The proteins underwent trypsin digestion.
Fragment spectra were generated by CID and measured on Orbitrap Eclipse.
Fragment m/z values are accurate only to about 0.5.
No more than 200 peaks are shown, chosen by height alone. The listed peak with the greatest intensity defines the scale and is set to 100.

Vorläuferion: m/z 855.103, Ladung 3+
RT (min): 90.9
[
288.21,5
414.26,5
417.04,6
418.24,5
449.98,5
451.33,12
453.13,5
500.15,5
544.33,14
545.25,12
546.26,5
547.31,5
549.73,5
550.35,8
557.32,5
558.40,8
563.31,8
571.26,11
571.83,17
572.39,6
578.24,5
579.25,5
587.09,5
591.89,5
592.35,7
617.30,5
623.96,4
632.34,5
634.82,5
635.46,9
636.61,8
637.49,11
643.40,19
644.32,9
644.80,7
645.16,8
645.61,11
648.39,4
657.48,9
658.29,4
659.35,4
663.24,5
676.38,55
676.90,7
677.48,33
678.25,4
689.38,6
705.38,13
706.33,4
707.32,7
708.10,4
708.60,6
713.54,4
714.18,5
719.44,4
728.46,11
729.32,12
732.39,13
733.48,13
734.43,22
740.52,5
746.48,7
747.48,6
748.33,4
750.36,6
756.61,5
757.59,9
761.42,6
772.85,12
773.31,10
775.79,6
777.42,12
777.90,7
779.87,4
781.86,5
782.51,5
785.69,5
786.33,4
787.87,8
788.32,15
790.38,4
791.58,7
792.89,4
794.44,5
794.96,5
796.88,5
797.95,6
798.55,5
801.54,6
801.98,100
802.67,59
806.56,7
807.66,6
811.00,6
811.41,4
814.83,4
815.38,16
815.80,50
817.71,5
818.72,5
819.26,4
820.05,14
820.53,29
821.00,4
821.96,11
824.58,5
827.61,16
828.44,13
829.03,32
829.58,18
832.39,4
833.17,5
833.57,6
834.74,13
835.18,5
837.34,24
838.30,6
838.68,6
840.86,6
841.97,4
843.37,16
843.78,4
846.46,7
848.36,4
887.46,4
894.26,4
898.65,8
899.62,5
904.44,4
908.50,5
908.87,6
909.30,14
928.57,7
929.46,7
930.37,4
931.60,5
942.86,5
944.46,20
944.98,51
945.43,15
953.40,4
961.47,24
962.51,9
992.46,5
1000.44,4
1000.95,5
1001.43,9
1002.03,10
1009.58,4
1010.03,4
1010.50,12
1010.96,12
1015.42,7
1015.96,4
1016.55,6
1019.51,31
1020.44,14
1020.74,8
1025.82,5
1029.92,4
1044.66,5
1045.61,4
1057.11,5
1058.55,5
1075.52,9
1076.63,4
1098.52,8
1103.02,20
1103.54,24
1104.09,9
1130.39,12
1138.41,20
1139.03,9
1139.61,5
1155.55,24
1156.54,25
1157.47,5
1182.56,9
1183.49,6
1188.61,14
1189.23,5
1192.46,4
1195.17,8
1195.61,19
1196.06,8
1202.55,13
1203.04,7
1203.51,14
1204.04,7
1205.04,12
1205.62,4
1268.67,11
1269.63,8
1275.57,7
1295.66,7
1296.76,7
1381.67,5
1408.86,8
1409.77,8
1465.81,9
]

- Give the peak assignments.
  y5 563.31, y6 676.38, y8 848.36, y9 961.47, y10 1098.52, y11 1155.55, y12 1268.67, y13 1381.67, y14++ 772.85, b4 705.38, b5 833.57, b6 904.44, b7 1019.51, b8 1182.56, b9 1295.66, b10 1408.86, b11 1465.81, b12++ 801.98, b15++ 944.98, b20+++ 815.80, b16++ or b7-H2O 1001.43, b4 isotope 706.33, y9 isotope 962.51, b7 isotope 1020.44, b8 isotope 1183.49, y12 isotope 1269.63, b9 isotope 1296.76, b10 isotope 1409.77

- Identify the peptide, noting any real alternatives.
  * [TMTpro]-LESAQADYLLGHLGDIGRDDT (very strong)

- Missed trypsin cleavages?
  After R18; 1 in total.

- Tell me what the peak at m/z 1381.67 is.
  The peak at m/z 1381.67 is y13: the last 13 residues (LLGHLGDIGRDDT), charge 1+.

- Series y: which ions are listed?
  y5, y6, y8, y9, y10, y11, y12, y13 and y14.